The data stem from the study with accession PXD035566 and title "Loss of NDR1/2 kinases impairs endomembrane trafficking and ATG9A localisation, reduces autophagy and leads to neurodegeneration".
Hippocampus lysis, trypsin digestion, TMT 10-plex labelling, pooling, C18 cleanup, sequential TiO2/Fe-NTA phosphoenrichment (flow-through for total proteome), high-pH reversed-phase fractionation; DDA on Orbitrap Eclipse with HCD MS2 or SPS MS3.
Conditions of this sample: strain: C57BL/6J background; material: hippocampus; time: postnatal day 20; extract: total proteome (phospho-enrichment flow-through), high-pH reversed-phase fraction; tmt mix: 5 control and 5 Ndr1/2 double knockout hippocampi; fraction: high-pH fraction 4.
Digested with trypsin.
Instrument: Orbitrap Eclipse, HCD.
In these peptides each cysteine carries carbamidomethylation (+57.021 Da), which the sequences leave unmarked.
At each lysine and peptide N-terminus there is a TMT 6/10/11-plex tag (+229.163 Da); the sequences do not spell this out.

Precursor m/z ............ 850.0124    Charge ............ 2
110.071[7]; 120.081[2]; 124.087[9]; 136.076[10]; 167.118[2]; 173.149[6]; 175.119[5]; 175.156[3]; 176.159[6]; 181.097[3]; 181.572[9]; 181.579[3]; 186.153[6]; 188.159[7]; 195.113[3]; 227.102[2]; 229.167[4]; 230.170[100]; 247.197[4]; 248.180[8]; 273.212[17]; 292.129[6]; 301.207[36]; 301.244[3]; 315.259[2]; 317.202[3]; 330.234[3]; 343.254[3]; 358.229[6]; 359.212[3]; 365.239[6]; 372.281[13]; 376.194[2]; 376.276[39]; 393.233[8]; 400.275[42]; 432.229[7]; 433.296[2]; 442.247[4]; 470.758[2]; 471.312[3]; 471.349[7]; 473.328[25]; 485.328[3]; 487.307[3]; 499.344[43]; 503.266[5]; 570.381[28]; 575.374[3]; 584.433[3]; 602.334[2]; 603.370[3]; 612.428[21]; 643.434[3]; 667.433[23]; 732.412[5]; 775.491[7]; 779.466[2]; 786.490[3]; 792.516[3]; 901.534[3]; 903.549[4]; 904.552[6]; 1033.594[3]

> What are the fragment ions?
y1+ (376.28), y2+ (473.33), y3+ (570.38), y4+ (667.43), b1+ (301.21), b2+ (400.28), b3+ (499.34), b4+ (612.43), b5+ (775.49), b6+ (903.55), a1+ (273.21), a2+ (372.28), a3+ (471.35), a4+ (584.43), internal-PP-CO (167.12), internal-PP (195.11), internal-EP (227.10), internal-YQ (292.13), Imm-Y (136.08), tag ion (230.17)

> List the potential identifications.
AVVIYQEPPPK
Probability correct: 0.99
Alternative assignments: -

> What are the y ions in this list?
y1, y2, y3 and y4.

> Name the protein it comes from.
Long-chain-fatty-acid--CoA ligase ACSBG1 (Acsbg1, Q99PU5), residues 228 to 238.